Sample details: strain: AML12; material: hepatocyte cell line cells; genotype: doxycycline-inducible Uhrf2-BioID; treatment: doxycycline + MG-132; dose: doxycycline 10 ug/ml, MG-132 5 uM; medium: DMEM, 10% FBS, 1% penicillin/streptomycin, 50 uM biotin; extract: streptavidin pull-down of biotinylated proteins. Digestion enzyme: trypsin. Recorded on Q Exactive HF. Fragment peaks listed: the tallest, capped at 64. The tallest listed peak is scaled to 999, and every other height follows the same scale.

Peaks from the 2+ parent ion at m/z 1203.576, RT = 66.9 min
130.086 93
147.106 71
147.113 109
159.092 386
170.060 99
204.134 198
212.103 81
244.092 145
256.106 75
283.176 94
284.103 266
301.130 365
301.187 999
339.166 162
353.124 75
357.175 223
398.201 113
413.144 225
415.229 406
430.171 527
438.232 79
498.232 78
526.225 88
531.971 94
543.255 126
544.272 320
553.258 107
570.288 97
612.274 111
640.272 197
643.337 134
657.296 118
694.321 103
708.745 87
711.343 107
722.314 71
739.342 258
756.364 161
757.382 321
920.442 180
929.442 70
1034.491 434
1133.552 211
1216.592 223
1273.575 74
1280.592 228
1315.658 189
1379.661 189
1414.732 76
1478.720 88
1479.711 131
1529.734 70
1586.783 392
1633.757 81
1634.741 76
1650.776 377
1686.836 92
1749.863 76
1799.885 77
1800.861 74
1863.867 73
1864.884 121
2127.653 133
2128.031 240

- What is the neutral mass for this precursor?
  A neutral mass of 2405.137 Da follows from (m/z − 1.00728) × 2.

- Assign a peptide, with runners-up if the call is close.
  WNELNVGDVVM[+15.9949]VNYNVENPGK (prob. 0.99)

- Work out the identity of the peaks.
  130.086 [y1-NH3], 147.113 [y1], 159.092 [imm(W)], 204.134 [y2], 212.103 [int. NP], 244.092 [int. NE], 283.176 [y3-H2O], 284.103 [b2-NH3], 301.130 [b2], 301.187 [y3], 339.166 [int. NEL-H2O], 357.175 [int. NEL], 398.201 [y4-NH3], 413.144 [b3-NH3], 415.229 [y4], 430.171 [b3], 526.225 [b4-NH3], 543.255 [b4], 544.272 [y5], 640.272 [b5-NH3], 643.337 [y6], 657.296 [b5], 739.342 [b6-NH3], 756.364 [b6], 757.382 [y7], 920.442 [y8], 1034.491 [y9], 1133.552 [y10], 1216.592 [y11-CH4SO], 1273.575 [b11], 1280.592 [y11], 1315.658 [y12-CH4SO], 1379.661 [y12], 1414.732 [y13-CH4SO], 1478.720 [y13], 1479.711 [y13 M+1], 1586.783 [y15-CH4SO], 1633.757 [y15-NH3], 1650.776 [y15], 1799.885 [y17-CH4SO], 1863.867 [y17], 1864.884 [y17 M+1]

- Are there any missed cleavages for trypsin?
  No.

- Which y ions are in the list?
  y1, y2, y3, y4, y5, y6, y7, y8, y9, y10, y11, y12, y13, y15 and y17.

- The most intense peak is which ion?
  m/z 301.187, ion y3, the last 3 residues (PGK), charge 1+.